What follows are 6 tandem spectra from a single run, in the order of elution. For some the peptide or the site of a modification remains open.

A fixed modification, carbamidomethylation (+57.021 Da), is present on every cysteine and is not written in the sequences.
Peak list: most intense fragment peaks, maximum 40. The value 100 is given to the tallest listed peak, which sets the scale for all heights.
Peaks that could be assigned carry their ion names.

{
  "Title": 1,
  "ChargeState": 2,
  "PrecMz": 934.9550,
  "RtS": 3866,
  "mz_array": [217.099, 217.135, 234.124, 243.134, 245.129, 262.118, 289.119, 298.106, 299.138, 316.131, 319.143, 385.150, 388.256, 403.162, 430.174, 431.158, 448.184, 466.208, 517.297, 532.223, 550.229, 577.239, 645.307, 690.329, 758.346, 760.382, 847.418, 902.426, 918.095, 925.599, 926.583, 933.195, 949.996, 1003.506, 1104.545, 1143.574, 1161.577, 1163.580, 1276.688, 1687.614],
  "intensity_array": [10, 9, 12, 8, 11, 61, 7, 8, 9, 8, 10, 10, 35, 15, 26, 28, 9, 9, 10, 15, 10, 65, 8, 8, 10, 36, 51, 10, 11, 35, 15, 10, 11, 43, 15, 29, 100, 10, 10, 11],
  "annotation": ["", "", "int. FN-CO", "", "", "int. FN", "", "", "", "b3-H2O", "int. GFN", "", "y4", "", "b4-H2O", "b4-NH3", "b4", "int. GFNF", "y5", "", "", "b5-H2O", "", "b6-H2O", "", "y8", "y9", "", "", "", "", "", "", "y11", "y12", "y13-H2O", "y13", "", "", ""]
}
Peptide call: EGFNFIGTGVSGGEEGALK [90%]
Theoretical neutral mass: 1867.8952 Da

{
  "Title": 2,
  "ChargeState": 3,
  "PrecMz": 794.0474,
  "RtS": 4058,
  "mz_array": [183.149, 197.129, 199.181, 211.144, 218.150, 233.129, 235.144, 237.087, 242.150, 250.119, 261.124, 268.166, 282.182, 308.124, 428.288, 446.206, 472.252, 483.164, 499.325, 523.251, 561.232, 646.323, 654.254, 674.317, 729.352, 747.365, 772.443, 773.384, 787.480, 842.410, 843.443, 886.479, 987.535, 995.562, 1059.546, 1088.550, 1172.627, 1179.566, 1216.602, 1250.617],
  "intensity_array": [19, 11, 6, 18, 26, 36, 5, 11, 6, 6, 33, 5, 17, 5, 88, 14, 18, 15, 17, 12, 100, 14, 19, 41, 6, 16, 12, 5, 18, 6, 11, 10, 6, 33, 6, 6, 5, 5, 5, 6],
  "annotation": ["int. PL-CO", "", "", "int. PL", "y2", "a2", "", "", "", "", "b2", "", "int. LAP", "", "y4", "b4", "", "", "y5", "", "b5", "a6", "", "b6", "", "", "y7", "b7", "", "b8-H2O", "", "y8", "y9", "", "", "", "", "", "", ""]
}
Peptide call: (+26)-YAGQDIVSNASCTTNCLAPLAK [90%]
Theoretical neutral mass: 2379.1199 Da

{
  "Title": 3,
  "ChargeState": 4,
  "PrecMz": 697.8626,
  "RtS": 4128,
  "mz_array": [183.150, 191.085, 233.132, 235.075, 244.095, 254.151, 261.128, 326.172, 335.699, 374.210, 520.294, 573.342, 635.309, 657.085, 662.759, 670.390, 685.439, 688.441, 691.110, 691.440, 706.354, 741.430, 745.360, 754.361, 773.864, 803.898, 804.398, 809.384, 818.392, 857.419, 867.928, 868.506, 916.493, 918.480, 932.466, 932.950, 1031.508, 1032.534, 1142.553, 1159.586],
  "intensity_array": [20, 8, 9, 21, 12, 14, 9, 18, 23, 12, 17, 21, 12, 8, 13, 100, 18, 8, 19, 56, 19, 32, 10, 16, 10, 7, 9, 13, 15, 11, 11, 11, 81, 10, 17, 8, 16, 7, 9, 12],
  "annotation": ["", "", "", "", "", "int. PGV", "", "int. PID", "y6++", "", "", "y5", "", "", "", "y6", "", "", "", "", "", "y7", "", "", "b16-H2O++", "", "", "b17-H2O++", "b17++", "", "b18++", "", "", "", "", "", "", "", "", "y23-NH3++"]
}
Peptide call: GAPIDGKGPLDHDGFSAVEAIAPGVIER [60%]

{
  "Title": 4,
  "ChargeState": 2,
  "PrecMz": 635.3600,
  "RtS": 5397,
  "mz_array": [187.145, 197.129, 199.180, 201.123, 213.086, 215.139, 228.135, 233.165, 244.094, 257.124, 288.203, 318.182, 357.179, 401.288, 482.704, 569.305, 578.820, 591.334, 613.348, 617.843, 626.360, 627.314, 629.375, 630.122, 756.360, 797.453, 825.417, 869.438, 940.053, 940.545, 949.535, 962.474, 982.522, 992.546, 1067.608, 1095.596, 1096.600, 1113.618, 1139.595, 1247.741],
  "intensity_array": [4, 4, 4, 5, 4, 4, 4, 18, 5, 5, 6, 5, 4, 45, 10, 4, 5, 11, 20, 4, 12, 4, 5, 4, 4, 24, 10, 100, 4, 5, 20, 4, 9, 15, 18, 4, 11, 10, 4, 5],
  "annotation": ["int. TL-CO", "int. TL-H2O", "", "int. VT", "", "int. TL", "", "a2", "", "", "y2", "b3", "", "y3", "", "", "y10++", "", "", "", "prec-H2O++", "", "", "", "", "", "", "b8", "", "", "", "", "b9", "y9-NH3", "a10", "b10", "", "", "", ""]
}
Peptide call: LFGVTTLDIIR plus a sodium ion in place of a proton (+21.982 Da), site not determined [75%]

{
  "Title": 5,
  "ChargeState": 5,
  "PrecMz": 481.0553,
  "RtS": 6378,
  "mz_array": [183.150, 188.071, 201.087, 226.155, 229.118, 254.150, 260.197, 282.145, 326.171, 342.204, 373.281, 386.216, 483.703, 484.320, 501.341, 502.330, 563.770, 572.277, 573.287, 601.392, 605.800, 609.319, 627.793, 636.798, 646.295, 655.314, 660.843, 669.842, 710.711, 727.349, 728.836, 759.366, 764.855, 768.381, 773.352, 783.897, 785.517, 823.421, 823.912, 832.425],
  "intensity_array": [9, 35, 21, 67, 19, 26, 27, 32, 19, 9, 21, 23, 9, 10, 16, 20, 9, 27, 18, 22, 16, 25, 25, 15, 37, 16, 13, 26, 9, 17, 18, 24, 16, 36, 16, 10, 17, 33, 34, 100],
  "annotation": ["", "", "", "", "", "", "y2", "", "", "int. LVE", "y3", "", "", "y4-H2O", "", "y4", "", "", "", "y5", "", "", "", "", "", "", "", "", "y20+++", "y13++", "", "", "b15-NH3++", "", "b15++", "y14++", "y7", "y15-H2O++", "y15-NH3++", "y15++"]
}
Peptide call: AAEGIAPKPLDANQMAALVELLK plus a calcium ion in place of two protons (+37.947 Da), site not determined [40%]

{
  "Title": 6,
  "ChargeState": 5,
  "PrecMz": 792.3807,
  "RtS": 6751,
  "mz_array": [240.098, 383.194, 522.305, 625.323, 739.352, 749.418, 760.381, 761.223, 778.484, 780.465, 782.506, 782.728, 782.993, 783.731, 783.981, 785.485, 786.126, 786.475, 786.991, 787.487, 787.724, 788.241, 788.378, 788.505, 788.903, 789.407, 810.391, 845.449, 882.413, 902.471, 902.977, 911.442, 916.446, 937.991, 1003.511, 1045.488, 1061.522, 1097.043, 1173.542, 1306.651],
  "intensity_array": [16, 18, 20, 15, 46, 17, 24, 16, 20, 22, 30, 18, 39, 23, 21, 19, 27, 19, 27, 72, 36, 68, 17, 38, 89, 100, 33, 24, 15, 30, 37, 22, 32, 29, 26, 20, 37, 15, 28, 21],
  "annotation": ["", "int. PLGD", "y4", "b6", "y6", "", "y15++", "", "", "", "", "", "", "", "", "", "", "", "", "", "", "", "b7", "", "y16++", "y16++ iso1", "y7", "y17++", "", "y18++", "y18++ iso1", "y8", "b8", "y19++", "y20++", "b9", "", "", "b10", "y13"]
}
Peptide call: LPLGDEYQEQLESNFADMANIGGRPGGAITAGCFLSR at M+3 [45%]; or LPLGDEYQEQLESN(deam)FADMANIGGRPGGAITAGCFLSR at M+2 [35%]; or LPLGDEYQEQLESNFADMAN(deam)IGGRPGGAITAGCFLSR at M+2 [5%]
A deamidated peptide is hard to tell from a heavier isotope of the unmodified one.

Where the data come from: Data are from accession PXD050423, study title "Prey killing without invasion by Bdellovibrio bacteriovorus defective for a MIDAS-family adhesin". Experimental condition: organism: Escherichia coli prey with Bdellovibrio bacteriovorus predator; strain: B. bacteriovorus HD100 Δbd0875 on E. coli S17-1; material: empty bdelloplasts enriched by Percoll gradient; genotype: predator deletion of bd0875 (MIDAS adhesin). Digestion of the proteins employed trypsin. Instrument used: Q Exactive. Fragmentation used: HCD.